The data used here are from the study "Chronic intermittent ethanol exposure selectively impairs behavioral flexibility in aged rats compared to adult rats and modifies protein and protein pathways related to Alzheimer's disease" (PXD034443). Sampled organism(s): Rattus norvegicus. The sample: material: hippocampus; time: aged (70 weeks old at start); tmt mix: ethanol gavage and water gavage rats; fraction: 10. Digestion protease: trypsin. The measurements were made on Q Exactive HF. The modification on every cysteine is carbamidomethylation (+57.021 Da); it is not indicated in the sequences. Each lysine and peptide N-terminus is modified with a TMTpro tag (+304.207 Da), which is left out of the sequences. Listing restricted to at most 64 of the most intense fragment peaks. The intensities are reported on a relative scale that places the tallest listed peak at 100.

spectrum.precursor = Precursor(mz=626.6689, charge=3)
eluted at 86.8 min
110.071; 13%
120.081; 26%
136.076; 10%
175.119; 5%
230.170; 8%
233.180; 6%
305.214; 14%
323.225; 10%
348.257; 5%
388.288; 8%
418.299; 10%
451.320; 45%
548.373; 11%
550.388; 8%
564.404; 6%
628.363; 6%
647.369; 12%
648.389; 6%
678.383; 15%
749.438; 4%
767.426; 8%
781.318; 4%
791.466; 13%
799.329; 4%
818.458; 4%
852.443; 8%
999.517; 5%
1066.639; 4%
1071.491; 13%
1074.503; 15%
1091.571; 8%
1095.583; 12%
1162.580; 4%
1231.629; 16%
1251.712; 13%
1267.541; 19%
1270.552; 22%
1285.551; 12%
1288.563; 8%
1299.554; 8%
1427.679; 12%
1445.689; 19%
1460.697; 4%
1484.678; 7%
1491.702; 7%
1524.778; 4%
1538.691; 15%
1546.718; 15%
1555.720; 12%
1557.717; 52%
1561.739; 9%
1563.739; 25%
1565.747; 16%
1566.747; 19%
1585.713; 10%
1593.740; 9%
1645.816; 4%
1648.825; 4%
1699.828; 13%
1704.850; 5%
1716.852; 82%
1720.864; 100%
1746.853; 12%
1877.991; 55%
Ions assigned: none made
Candidate: unidentified